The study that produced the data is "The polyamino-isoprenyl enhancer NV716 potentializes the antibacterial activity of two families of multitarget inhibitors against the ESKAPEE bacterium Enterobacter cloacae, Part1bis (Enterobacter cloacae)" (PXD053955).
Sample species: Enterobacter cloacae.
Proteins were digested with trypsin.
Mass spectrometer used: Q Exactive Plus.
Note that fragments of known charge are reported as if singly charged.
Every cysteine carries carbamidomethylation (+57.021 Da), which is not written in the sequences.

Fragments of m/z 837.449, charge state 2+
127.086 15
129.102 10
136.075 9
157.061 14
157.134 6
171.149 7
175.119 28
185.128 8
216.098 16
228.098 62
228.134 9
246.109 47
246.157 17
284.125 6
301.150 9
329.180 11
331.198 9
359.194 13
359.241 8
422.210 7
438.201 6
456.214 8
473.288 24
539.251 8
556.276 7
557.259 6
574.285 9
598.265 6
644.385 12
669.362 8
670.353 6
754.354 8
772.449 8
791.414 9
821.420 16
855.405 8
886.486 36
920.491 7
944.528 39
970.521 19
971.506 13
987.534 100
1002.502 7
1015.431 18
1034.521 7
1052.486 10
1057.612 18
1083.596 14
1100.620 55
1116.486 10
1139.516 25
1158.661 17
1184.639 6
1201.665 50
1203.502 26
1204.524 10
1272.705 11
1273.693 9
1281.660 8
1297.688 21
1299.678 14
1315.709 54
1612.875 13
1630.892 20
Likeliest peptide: SSALNTLTNQK(+43.01)NLAR, probability 0.90
Calculated mass: 1672.8856 Da; Intensity explained: 59%; Bonds covered: 12 of 14; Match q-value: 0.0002; Precursor neutral mass: 1672.883 Da; Residues the ladder does not order: S1-A3
Fragment ions: b2-H2O = 157.06; int AL-CO = 157.13; y1 = 175.12; int AL = 185.13; int NT = 216.10; b3-H2O = 228.10; int LN = 228.13; b3 = 246.11; y2 = 246.16; int LNT = 329.18; a4 = 331.20; b4 = 359.19; y3 = 359.24; b5-NH3 = 456.21; y4 = 473.29; b6-H2O = 556.28; b6-NH3 = 557.26; b6 = 574.29; y5 = 644.39; b7-H2O = 669.36; y6 = 772.45; y7 = 886.49; y8 = 987.53; y9-NH3 = 1083.60; y9 = 1100.62; y10-NH3 = 1184.64; y10 = 1201.67; y11 = 1315.71